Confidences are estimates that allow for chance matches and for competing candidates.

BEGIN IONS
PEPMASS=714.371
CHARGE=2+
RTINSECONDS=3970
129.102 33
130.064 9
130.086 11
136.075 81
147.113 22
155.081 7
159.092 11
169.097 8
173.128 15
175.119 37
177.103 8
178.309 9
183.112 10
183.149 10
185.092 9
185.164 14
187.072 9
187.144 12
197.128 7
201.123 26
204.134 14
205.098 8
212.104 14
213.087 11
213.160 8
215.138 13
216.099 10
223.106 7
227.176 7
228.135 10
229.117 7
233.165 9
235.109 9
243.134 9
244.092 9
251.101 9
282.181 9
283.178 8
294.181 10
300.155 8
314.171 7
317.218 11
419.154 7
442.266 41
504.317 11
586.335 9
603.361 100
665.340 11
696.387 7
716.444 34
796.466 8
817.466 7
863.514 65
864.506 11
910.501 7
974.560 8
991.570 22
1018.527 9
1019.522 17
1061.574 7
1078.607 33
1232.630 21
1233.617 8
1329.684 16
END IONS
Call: ADYSQFIPALFR - almost certain
PTMs: none; Chemical formula: C68H98N16O18; Theoretical neutral mass: 1426.7245 Da; Measured neutral mass: 1426.727 Da; Residues whose order the peaks leave open: A1-D2, P8-F11
Ions assigned:
* 175.119 = y(1)
* 603.361 = y(5)
* 716.444 = y(6)
* 863.514 = y(7)
* 991.570 = y(8)
* 1078.607 = y(9)
* 187.072 = b(2)
* 586.335 = y(5)-NH3
* 1061.574 = y(9)-NH3
* 419.154 = b(4)-H2O
* 169.097 = int(PA)
* 216.099 = int(SQ)
* 223.106 = int(YS-CO)
* 251.101 = int(YS)
* 282.181 = int(IPA)
* 136.075 = immonium Y

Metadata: Proteins were subjected to digestion with trypsin. The measurements were made on Orbitrap Fusion Lumos.